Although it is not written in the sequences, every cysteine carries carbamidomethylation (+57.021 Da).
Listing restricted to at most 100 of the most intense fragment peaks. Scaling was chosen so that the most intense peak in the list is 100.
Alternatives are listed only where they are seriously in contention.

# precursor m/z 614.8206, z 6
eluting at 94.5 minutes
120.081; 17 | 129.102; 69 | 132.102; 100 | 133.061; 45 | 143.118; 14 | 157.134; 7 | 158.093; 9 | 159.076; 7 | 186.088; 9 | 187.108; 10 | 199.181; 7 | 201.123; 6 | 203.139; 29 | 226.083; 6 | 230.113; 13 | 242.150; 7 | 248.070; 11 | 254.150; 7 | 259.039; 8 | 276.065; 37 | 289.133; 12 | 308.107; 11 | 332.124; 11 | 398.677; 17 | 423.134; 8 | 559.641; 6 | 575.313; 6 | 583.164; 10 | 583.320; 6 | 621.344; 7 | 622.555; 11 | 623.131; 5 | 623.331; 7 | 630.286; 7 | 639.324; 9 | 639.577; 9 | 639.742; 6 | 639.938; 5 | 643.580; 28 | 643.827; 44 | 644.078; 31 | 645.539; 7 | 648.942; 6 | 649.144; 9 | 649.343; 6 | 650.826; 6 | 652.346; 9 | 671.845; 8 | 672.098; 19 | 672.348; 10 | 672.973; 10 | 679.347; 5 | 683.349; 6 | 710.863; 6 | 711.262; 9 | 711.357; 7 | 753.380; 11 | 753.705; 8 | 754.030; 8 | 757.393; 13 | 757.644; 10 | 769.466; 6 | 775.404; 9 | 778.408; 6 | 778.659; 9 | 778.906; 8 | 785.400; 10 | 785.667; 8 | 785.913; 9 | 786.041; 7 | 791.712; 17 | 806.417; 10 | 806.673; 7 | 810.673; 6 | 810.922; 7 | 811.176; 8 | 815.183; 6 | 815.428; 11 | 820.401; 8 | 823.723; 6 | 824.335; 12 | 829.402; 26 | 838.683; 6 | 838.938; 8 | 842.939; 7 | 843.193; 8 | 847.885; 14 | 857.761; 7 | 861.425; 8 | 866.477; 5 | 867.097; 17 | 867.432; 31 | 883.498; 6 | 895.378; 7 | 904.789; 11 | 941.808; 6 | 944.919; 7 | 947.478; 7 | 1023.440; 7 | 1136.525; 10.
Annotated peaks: 132.10 y_1+ +L, 203.14 y_2+ +A, 276.07 b_2+ +DC, 423.13 b_3+ +F, 583.16 b_4+ +C, 711.26 b_5+ +K, 895.38 b_7+ +IA, 1023.44 b_9+ +AG, 1136.53 b_10+ +I, 847.89 b_15++, 944.92 b_17++ +GH, 630.29 b_17+++, 672.97 b_18+++ +Q, 791.71 b_21+++ +LKD, 829.40 b_22+++ +L, 867.10 b_23+++ +I, 904.79 b_24+++ +L, 947.48 b_25+++ +Q, 248.07 a_2+, 242.15 int AGI, 120.08 immonium F, 867.43 b_23+++ isotope
ID: DCFCKIAAGIKNNSN(deam)GHQLKDLILQKGITQNAL 0.70 or DCFCKIAAGIKNN(deam)SNGHQLKDLILQKGITQNAL 0.15 or DCFCKIAAGIKN(deam)NSNGHQLKDLILQKGITQNAL 0.15
The doubt is over which residue is modified.

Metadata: Digestion enzyme: Asp-N. Mass spectrometer Orbitrap Exploris 480, fragmentation HCD.